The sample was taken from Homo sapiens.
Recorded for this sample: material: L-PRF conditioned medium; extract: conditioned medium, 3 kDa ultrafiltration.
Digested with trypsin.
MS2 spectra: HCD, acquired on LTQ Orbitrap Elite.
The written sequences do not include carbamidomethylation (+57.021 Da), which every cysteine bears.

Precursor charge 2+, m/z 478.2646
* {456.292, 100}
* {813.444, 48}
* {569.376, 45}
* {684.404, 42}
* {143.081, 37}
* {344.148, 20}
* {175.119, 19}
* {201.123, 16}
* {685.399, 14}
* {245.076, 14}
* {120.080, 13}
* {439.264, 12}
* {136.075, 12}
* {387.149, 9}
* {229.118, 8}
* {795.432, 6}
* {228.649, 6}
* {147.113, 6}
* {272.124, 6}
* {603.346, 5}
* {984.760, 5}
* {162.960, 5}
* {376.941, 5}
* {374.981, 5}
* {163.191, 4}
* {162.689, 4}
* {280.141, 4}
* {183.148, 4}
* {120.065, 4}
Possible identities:
1. (+43.01)-VEDIPLAR [0.85]
2. another sequence or form [0.15]
Theoretical neutral mass: 954.5134 Da | Explained intensity: 77% | Backbone bonds with an ion: 5 of 7 | Protein's organism: Homo sapiens | Neutral mass: 954.515 Da | Stretches of unproven order: P5-A7
What each peak is: 143.081 [b1] | 175.119 [y1] | 201.123 [internal DI-CO] | 228.649 [y4++] | 229.118 [internal DI] | 245.076 [internal ED] | 272.124 [b2] | 387.149 [b3] | 439.264 [y4-NH3] | 456.292 [y4] | 569.376 [y5] | 684.404 [y6] | 795.432 [y7-H2O] | 813.444 [y7]